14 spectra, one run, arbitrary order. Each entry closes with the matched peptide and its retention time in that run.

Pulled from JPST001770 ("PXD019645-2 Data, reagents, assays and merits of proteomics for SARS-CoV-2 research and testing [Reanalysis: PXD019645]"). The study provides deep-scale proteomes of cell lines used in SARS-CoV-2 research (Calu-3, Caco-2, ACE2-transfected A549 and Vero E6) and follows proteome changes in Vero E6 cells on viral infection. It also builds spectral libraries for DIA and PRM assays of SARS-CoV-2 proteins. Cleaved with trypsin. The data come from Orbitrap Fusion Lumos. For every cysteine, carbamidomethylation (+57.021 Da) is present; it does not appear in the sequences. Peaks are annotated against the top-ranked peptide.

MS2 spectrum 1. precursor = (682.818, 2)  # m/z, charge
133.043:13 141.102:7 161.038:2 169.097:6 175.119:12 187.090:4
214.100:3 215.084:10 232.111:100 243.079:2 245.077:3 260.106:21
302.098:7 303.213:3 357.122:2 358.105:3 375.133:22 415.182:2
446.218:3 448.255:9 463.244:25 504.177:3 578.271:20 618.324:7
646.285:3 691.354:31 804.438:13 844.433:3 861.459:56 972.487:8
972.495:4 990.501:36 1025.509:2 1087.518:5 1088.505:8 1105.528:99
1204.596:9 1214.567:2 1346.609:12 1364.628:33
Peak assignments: 232.111 (a2) | 1105.528 (y9) | 861.459 (y7) | 990.501 (y8) | 1364.628 (prec) | 691.354 (y5) | 463.244 (y3) | 375.133 (b3) | 260.106 (b2) | 578.271 (y4) | 804.438 (y6) | 133.043 (a1) | 175.119 (y1) | 1204.596 (y10) | 1088.505 (y9-NH3) | 302.098 (internal DEG) | 1087.518 (y9-H2O) | 972.495 (y8-H2O) | 245.077 (internal DE) | 303.213 (y2) | 844.433 (y7-NH3) | 446.218 (y3-NH3) | 504.177 (b4) | 357.122 (b3-H2O) | 415.182 (internal DEGL)
Ranking:
* CVDEGLLDCKR, probability 99%
Elution time: 6.8 minutes

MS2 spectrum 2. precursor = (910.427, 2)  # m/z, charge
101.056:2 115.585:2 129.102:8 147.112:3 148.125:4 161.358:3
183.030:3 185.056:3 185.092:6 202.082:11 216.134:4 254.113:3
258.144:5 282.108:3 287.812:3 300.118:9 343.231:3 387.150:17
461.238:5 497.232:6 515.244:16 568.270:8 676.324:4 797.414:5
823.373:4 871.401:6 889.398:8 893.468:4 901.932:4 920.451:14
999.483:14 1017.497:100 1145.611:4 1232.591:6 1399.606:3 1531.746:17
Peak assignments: 1017.497 (y9) | 387.150 (internal SPSD) | 1531.746 (y14) | 515.244 (internal PSDSK) | 999.483 (y9-H2O) | 920.451 (y8) | 202.082 (b2) | 300.118 (internal PSD) | 129.102 (y1-H2O) | 185.092 (internal SP) | 461.238 (y4) | 258.144 (y2-H2O) | 216.134 (internal SK) | 676.324 (y6) | 1145.611 (y10) | 282.108 (internal PSD-H2O) | 1399.606 (b14-NH3) | 185.056 (b2-NH3) | 147.112 (y1)
Ranking:
* NSSPSDSKPPFSQGQEK, probability 99%
Elution time: 4.9 minutes

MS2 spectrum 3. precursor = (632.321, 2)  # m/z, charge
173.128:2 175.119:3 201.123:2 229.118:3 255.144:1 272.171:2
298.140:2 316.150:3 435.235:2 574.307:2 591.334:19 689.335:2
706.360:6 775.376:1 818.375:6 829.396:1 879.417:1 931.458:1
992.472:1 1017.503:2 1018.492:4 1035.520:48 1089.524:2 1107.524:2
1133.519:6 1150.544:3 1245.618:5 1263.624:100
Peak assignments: 1263.624 (prec) | 1035.520 (y8) | 591.334 (y4) | 818.375 (y6-NH3) | 1133.519 (y9-NH3) | 706.360 (y5) | 1018.492 (y8-NH3) | 1150.544 (y9) | 229.118 (b2) | 316.150 (b3) | 175.119 (y1) | 689.335 (y5-NH3) | 272.171 (y2) | 201.123 (a2) | 435.235 (y3) | 1017.503 (y8-H2O) | 1089.524 (b9) | 574.307 (y4-NH3) | 298.140 (b3-H2O) | 931.458 (y7-NH3) | 829.396 (b7) | 992.472 (b8) | 255.144 (y2-NH3)
Ranking:
* IDSIEDRYPR, probability 99%
Elution time: 6.2 minutes

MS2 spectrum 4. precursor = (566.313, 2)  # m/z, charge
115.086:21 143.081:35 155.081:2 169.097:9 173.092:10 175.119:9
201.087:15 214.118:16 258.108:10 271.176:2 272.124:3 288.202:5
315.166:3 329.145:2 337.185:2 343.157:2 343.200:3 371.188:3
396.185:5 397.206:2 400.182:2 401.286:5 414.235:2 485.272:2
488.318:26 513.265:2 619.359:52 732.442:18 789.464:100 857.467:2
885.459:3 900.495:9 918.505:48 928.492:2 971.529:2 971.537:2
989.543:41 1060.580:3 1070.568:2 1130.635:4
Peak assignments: 789.464 (y7) | 619.359 (y5) | 918.505 (y8) | 989.543 (y9) | 143.081 (b2) | 488.318 (y4) | 115.086 (a2) | 732.442 (y6) | 214.118 (b3) | 201.087 (internal AE) | 258.108 (internal AEG) | 173.092 (internal AE-CO) | 175.119 (y1) | 900.495 (y8-H2O) | 401.286 (y3) | 288.202 (y2) | 272.124 (internal AAE) | 315.166 (a4) | 1060.580 (y10) | 343.157 (b4) | 485.272 (a6) | 329.145 (internal AAEG) | 271.176 (y2-NH3) | 513.265 (b6) | 971.537 (y9-H2O) | 400.182 (b5)
Ranking:
* AAAEGLMSLLR, probability 99%
Elution time: 13.9 minutes

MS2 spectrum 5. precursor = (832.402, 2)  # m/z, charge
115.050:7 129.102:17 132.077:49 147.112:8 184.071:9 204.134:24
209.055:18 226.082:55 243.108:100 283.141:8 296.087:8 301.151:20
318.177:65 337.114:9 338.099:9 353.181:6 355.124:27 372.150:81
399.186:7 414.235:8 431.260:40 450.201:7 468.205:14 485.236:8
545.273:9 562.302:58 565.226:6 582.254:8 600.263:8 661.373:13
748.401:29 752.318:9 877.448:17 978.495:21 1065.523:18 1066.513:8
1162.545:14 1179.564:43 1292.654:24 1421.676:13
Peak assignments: 243.108 (b2) | 372.150 (b3) | 318.177 (y3) | 562.302 (y5) | 226.082 (b2-NH3) | 1179.564 (y11) | 431.260 (y4) | 748.401 (y7) | 355.124 (b3-NH3) | 204.134 (y2) | 1292.654 (y12) | 978.495 (y9) | 301.151 (y3-NH3) | 1065.523 (y10) | 877.448 (y8) | 129.102 (y1-H2O) | 1162.545 (y11-NH3) | 468.205 (b4-NH3) | 661.373 (y6) | 545.273 (y5-NH3) | 485.236 (b4) | 582.254 (b5-NH3) | 414.235 (y4-NH3) | 147.112 (y1)
Ranking:
* NQELNSTESVMINGK, probability 99%
Elution time: 8.6 minutes

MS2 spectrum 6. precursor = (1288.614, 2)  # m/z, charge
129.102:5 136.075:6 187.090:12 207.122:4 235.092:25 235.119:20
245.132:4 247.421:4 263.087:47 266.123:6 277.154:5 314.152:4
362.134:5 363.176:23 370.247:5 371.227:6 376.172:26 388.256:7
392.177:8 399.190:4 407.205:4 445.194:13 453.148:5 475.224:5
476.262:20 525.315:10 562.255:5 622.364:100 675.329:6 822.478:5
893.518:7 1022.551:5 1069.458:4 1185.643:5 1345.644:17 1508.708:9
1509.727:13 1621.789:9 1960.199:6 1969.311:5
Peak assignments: 622.364 (y5) | 263.087 (b2) | 376.172 (b3) | 235.092 (a2) | 363.176 (internal PHQ) | 476.262 (internal LPHQ) | 235.119 (internal PH) | 1345.644 (y11) | 525.315 (y4) | 1508.708 (y12) | 1621.789 (y13) | 392.177 (internal LYD) | 893.518 (y8) | 388.256 (y3) | 136.075 (imm. Y) | 371.227 (y3-NH3) | 266.123 (internal HQ) | 822.478 (y7) | 129.102 (y1-H2O) | 1185.643 (y10) | 277.154 (internal LY) | 1022.551 (y9) | 245.132 (internal ML) | 207.122 (internal PH-CO)
Ranking:
* MMLYDTSILYCYEASLPHQIK, probability 99%
Elution time: 15.3 minutes

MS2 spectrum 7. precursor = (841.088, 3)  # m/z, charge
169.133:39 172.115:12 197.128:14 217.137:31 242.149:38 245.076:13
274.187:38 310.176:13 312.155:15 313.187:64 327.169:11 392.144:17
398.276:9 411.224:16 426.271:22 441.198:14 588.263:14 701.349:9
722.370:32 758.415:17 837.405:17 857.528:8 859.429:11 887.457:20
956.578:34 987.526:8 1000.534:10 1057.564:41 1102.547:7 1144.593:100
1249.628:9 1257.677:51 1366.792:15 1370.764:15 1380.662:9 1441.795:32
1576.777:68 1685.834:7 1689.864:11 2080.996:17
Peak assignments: 1576.777 (y13) | 722.370 (y6) | 217.137 (a2) | 392.144 (internal DEF) | 2080.996 (y17) | 312.155 (internal PVD) | 441.198 (internal PVDE) | 588.263 (internal PVDEF) | 310.176 (y2) | 859.429 (y7) | 1689.864 (y14) | 701.349 (internal PVDEFL) | 1380.662 (y11) | 1249.628 (y10) | 987.526 (y8) | 1102.547 (y9)
Ranking:
* MLPVDEFLPVMFDKHPVSEYK, probability 99%
Elution time: 15.0 minutes

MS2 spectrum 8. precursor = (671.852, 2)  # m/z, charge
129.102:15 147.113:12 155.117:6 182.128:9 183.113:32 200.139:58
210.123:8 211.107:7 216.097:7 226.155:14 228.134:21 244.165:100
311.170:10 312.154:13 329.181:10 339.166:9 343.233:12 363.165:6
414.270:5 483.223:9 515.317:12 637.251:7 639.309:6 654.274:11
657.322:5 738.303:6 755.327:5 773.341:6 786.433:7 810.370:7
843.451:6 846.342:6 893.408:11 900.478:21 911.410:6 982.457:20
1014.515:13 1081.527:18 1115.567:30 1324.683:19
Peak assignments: 244.165 (y2) | 200.139 (a2) | 1115.567 (y12) | 228.134 (b2) | 900.478 (y10) | 982.457 (b11-H2O) | 1081.527 (b12-H2O) | 129.102 (y1-H2O) | 226.155 (y2-H2O) | 312.154 (b3-NH3) | 1014.515 (y11) | 147.113 (y1) | 515.317 (y5) | 343.233 (y3) | 329.181 (b3) | 311.170 (b3-H2O) | 483.223 (b5-NH3) | 210.123 (b2-H2O) | 810.370 (b9-H2O) | 216.097 (internal TN) | 211.107 (b2-NH3) | 786.433 (y8) | 843.451 (y9) | 414.270 (y4)
Ranking:
* QVTNGGDGVTAVPK, probability 99%
Elution time: 6.1 minutes

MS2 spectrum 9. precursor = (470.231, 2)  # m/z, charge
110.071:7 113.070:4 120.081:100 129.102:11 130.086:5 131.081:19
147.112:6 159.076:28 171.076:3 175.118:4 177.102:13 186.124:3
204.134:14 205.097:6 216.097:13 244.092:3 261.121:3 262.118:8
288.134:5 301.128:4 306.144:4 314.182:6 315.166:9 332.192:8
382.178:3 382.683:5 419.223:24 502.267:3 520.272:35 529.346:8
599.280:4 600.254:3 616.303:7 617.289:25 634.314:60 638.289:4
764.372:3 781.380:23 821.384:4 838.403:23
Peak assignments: 120.081 (imm. F) | 634.314 (y6) | 520.272 (y5) | 159.076 (b2) | 617.289 (y6-NH3) | 419.223 (y4) | 781.380 (y7) | 838.403 (y8) | 131.081 (a2) | 204.134 (y2) | 216.097 (internal NT) | 177.102 (internal GF-CO) | 129.102 (y1-H2O) | 315.166 (y3-NH3) | 262.118 (internal FN) | 332.192 (y3) | 616.303 (y6-H2O) | 314.182 (y3-H2O) | 147.112 (y1) | 205.097 (internal GF) | 130.086 (y1-NH3) | 382.683 (y7-NH3^2) | 288.134 (b3-H2O) | 821.384 (y8-NH3) | 306.144 (b3) | 186.124 (y2-H2O)
Ranking:
* TGFNTSQGK, probability 99%
Elution time: 3.7 minutes

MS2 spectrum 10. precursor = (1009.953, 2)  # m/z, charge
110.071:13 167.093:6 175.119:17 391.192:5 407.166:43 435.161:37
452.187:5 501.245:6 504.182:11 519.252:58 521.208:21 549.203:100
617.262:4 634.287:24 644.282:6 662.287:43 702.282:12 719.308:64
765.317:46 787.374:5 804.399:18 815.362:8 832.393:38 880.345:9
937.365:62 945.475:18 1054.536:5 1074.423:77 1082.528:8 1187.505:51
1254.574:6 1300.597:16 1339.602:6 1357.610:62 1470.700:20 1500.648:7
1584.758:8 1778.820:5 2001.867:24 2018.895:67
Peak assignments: 549.203 (b5) | 1074.423 (y9) | 2018.895 (prec) | 719.308 (b7) | 1357.610 (y12) | 937.365 (y8) | 519.252 (y4) | 1187.505 (y10) | 765.317 (y6) | 407.166 (a4) | 662.287 (b6) | 832.393 (b8) | 435.161 (b4) | 521.208 (a5) | 1470.700 (y13) | 945.475 (b9) | 804.399 (a8) | 175.119 (y1) | 1300.597 (y11) | 110.071 (imm. H) | 702.282 (b7-NH3) | 880.345 (y7) | 1082.528 (b10) | 815.362 (b8-NH3) | 1500.648 (b14) | 1339.602 (y12-H2O) | 501.245 (y4-H2O) | 644.282 (b6-H2O) | 1254.574 (b12) | 1778.820 (y16) | 391.192 (y3) | 1054.536 (a10)
Ranking:
* (-17.03)-QEGHNLGLLHGDMDQSER, probability 99%
Elution time: 8.9 minutes

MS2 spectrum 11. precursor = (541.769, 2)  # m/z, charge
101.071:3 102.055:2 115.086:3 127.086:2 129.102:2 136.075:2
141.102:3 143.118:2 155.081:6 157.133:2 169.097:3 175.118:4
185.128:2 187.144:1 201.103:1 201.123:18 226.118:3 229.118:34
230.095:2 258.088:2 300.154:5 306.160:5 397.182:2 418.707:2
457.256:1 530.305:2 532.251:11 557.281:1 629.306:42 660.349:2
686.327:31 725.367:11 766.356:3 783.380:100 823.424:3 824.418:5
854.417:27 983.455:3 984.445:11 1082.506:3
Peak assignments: 783.380 (y7) | 629.306 (y5) | 229.118 (b2) | 686.327 (y6) | 854.417 (y8) | 201.123 (a2) | 532.251 (y4) | 155.081 (internal PG) | 300.154 (b3) | 306.160 (y2) | 175.118 (y1) | 169.097 (internal AP) | 141.102 (internal AP-CO) | 983.455 (y9) | 226.118 (internal APG) | 766.356 (y7-NH3) | 418.707 (y8-H2O^2) | 127.086 (internal PG-CO) | 102.055 (imm. E)
Ranking:
* VEAPGPPEMR, probability 99%
Elution time: 7.3 minutes

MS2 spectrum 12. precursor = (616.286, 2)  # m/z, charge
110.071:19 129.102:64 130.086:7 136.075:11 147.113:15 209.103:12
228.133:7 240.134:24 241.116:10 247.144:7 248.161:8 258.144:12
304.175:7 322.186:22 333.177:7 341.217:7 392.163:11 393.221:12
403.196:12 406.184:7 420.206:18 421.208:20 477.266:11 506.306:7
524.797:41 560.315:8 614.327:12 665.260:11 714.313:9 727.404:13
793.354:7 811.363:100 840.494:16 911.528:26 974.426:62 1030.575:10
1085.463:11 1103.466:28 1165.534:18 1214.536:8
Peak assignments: 811.363 (y7) | 129.102 (y1-H2O) | 974.426 (y8) | 1103.466 (y9) | 240.134 (b2-H2O) | 421.208 (b3) | 420.206 (y4) | 147.113 (y1) | 258.144 (b2) | 403.196 (b3-H2O) | 392.163 (internal YPM) | 665.260 (internal PMYSGE) | 1085.463 (b9) | 136.075 (imm. Y) | 241.116 (b2-NH3) | 714.313 (y6) | 130.086 (y1-NH3) | 793.354 (y7-H2O) | 333.177 (y3) | 406.184 (y7^2)
Ranking:
* KEYPMYSGEK, probability 99%
Likely also present: LAHALLHTQTK (2+, m/z 616.86): 248.161 (y2) | 322.186 (b3) | 393.221 (b4) | 477.266 (y4) | 506.306 (b5) | 614.327 (y5) | 727.404 (y6) | 840.494 (y7) | 911.528 (y8)
Elution time: 4.9 minutes

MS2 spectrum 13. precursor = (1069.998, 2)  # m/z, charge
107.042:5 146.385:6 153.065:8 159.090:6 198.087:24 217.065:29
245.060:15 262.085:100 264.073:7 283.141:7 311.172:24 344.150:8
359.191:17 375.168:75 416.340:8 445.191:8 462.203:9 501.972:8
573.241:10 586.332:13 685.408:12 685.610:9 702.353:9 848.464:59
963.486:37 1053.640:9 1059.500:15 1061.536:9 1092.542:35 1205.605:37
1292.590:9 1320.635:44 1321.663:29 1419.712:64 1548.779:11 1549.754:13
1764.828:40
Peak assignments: 262.085 (b2) | 375.168 (b3) | 1419.712 (y12) | 848.464 (y7) | 1320.635 (y11) | 1764.828 (y15) | 1205.605 (y10) | 963.486 (y8) | 1092.542 (y9) | 198.087 (b2-CH4SO) | 311.172 (b3-CH4SO) | 359.191 (y3) | 245.060 (b2-NH3) | 586.332 (y5) | 685.408 (y6) | 1548.779 (y13) | 573.241 (b5-H2O) | 462.203 (b4) | 445.191 (internal SEEV)
Ranking:
* M(+15.99)NLSEEVDLEDYVARPDK, probability 99%
Elution time: 11.6 minutes

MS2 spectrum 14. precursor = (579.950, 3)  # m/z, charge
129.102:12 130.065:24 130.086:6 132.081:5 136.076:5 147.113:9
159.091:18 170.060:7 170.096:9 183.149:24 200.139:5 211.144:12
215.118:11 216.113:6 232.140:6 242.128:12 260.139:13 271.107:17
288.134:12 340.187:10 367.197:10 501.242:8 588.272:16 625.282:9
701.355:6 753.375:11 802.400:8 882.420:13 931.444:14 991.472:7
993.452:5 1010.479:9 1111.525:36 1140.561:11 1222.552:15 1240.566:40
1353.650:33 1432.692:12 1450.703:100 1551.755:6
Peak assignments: 1450.703 (y12) | 1240.566 (y10) | 1111.525 (y9) | 1353.650 (y11) | 183.149 (internal PL-CO) | 159.091 (imm. W) | 1222.552 (y10-H2O) | 260.139 (a2) | 882.420 (y7) | 211.144 (internal PL) | 1432.692 (y12-H2O) | 288.134 (b2) | 129.102 (y1-H2O) | 753.375 (y6) | 340.187 (internal PLE) | 367.197 (y3) | 147.113 (y1) | 625.282 (y5) | 1010.479 (y8) | 1551.755 (y13) | 130.086 (y1-NH3) | 993.452 (y8-NH3) | 136.076 (imm. Y)
Ranking:
* WTPLETQEKEEGYK, probability 99%
Elution time: 7.7 minutes